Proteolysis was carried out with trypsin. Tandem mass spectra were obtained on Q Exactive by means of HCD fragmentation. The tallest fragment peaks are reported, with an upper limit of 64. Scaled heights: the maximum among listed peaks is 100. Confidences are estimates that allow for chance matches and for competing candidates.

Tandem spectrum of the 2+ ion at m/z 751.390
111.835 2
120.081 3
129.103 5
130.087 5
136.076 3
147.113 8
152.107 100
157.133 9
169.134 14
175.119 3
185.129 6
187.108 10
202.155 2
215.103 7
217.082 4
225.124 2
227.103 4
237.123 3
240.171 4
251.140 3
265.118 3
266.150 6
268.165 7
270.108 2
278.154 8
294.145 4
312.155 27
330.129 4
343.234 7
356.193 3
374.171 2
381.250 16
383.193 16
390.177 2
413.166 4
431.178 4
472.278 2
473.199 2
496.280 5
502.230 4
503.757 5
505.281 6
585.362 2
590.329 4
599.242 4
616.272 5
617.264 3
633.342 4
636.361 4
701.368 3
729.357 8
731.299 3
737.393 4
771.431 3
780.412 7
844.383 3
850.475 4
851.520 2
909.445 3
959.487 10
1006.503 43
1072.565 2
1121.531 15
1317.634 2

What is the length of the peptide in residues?
It contains 12 residues.

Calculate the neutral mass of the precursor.
Neutral mass = 2 × (m/z − 1.00728) = 1500.765 Da.

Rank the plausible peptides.
IAK(cr)DPEFQNIMK
Match confidence: very strong, 99%

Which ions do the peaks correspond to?
147.11  y1
278.15  y2
505.28  y4
633.34  y5
780.41  y6
909.45  y7
1006.50  y8
503.76  y8++
1121.53  y9
185.13  b2
381.25  b3
496.28  b4
129.10  y1-H2O
130.09  y1-NH3
157.13  a2
356.19  int QNI
374.17  int PEF
383.19  int AK(cr)D
390.18  int FQN
502.23  int PEFQ
616.27  int PEFQN
729.36  int PEFQNI
120.08  Imm-F

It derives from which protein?
Tail-specific protease (prc, P23865), residues 579 to 590.

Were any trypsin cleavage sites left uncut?
Missed cleavages: none.

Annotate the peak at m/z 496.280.
At m/z 496.280: b4, corresponding to the first 4 residues (IAKD), charge 1+.